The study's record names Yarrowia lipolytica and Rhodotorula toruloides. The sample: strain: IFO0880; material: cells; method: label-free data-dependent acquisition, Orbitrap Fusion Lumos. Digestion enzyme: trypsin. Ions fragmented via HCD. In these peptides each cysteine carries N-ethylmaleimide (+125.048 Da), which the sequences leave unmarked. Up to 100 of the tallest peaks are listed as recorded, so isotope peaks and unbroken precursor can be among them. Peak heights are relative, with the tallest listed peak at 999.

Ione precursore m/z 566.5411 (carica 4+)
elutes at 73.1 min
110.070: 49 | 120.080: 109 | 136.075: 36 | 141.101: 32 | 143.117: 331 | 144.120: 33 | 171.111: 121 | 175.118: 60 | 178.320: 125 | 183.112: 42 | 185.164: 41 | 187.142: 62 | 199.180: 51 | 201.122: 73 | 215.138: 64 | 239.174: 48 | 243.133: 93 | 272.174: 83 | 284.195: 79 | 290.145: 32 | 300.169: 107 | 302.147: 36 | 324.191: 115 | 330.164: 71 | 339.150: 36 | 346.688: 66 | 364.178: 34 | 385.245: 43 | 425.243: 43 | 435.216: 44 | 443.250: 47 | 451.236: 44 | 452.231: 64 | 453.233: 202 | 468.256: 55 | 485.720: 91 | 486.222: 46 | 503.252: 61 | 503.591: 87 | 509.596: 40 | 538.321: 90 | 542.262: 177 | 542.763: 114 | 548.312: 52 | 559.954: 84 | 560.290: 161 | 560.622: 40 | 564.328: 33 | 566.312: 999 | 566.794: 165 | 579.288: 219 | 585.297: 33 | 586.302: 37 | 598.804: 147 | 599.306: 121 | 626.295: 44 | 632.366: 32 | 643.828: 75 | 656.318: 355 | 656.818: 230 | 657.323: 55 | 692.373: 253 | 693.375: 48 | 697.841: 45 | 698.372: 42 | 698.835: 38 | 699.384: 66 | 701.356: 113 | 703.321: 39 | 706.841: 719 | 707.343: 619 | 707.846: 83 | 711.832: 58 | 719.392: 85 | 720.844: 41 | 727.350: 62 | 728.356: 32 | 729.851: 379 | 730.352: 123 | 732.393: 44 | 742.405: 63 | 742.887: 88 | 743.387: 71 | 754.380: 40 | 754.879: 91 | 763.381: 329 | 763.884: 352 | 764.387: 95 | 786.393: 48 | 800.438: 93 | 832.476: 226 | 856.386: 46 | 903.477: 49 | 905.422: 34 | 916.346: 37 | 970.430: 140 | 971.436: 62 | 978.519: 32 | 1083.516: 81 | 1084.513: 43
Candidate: HIEAQLIGDSEGNVVHLFER
Reliability: highly likely, 90%
Close rivals: none found
PTMs: none; Elemental formula: C99H155N29O32; Theoretical neutral mass: 2262.1393 Da; Precursor mass error: -1.8 ppm; Matched intensity: 15%; Bond coverage: 7 of 19; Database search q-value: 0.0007
Interpreted peaks: 110.070 imm. H, 120.080 imm. F, 175.118 y1, 290.145 b5(2+), 346.688 b6(2+), 451.236 b4, 579.288 b5, 643.828 y11(2+), 692.373 b6, 693.375 b6 iso1, 720.844 y13-18(2+), 729.851 y13(2+), 730.352 y13(2+) iso1, 786.393 y14(2+), 800.438 y6